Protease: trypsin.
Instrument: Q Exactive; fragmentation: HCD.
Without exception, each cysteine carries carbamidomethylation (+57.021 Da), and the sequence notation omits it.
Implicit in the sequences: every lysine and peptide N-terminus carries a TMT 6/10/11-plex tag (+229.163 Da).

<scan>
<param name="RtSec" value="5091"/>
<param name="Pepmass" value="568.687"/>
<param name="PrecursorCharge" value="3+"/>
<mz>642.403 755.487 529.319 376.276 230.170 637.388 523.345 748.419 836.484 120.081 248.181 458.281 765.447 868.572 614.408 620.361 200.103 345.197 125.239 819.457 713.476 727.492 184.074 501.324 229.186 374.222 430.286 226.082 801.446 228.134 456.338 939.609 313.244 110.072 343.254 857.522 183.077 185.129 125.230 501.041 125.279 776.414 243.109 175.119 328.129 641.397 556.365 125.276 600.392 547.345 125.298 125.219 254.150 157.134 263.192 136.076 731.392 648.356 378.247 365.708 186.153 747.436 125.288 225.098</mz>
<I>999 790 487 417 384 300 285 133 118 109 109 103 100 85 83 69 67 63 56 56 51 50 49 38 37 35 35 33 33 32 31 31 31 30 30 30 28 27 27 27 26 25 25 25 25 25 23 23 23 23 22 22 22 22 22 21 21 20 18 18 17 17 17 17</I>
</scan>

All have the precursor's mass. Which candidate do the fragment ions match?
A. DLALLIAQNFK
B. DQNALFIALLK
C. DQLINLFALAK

DLALLIAQNFK, option A.

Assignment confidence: high
Identified fragments: 120.081: F immonium, 157.134: internal-LA-CO, 185.129: internal-LA, 200.103: internal-AQ, 230.170: tag ion, 243.109: internal-QN, 345.197: b1, 376.276: y1, 430.286: a2, 458.281: b2, 501.324: a3, 523.345: y2, 529.319: b3, 614.408: a4, 620.361: y3-NH3, 637.388: y3, 642.403: b4, 727.492: a5, 747.436: y4-H2O, 748.419: y4-NH3, 755.487: b5, 765.447: y4, 819.457: y5-NH3, 836.484: y5, 868.572: b6, 939.609: b7